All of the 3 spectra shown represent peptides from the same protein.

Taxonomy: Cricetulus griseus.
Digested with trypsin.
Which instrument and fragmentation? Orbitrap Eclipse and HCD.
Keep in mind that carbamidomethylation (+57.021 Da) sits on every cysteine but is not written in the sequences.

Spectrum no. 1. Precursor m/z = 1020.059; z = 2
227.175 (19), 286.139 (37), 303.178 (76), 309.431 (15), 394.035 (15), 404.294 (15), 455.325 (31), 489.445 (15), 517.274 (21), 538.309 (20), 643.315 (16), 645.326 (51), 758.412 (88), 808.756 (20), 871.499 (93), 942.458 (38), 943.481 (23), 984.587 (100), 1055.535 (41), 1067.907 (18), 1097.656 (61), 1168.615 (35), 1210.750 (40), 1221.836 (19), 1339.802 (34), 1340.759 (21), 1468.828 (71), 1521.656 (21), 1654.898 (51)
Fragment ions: internal-LL at 227.175; b3 at 286.139; y2 at 303.178; y4 at 517.274; y5 at 645.326; y6 at 758.412; y7 at 871.499; b8 at 942.458; y8 at 984.587; b9 at 1055.535; y9 at 1097.656; b10 at 1168.615; y10 at 1210.750; y11 at 1339.802; y12 at 1468.828; y13 at 1654.898
Potential peptides: {"LGDVWEELLLLLQVDQR": "99%"}

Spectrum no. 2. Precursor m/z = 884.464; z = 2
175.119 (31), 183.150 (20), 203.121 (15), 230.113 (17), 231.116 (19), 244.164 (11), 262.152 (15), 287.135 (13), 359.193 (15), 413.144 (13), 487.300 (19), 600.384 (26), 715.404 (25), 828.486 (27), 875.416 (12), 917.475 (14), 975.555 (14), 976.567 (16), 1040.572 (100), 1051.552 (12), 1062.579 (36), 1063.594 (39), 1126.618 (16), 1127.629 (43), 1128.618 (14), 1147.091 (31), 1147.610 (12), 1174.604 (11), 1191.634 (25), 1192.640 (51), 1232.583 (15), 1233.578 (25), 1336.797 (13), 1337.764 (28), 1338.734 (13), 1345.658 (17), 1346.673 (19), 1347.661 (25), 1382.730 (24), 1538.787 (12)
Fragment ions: y1 at 175.119; b2 at 230.113; b3 at 287.135; y5 at 487.300; y6 at 600.384; y8 at 828.486; y10 at 1040.572; y13 at 1382.730
Potential peptides: {"TQGVDNLPDDIIAALGR": "99%"}
Apparently also in the isolation window: KTEPATGFIDGDLIESFLDISRPK, charge 3, m/z 883.79; its peaks: y2 at 244.164; b3 at 359.193; y6 at 715.404; y8 at 975.555; y10 at 1191.634; b12 at 1232.583; b13 at 1345.658

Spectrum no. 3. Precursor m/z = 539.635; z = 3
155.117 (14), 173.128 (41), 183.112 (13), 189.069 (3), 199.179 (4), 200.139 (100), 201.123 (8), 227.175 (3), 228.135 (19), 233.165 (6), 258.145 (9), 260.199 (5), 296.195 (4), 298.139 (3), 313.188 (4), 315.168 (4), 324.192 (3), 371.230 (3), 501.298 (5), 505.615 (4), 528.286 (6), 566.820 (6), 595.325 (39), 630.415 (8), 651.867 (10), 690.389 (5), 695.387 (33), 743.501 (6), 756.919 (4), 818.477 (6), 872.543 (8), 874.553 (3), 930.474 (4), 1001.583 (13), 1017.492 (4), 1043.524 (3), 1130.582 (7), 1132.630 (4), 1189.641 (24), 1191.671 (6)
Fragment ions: internal-IS-CO at 173.128; internal-IS-H2O at 183.112; internal-GM at 189.069; internal-IL-CO at 199.179; a2 at 200.139; internal-IS at 201.123; internal-IL at 227.175; b2 at 228.135; internal-KE at 258.145; y2 at 260.199; b3-NH3 at 298.139; b3 at 315.168; internal-EIK at 371.230; y8(2+) at 501.298; y9(2+) at 566.820; y10(2+) at 595.325; y5 at 630.415; y11(2+) at 651.867; y12(2+) at 695.387; y6 at 743.501; y7 at 872.543; y8 at 1001.583; y9 at 1132.630; y10 at 1189.641
Potential peptides: {"NISIGMEEIKEILK": "99%"}

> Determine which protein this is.
Mixed lineage kinase domain-like (Mlkl, G3I373).

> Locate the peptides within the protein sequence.
TQGVDNLPDDIIAALGR (47-63), LGDVWEELLLLLQVDQR (104-120), NISIGMEEIKEILK (154-167).

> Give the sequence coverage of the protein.
Coverage 10% (48/484 residues).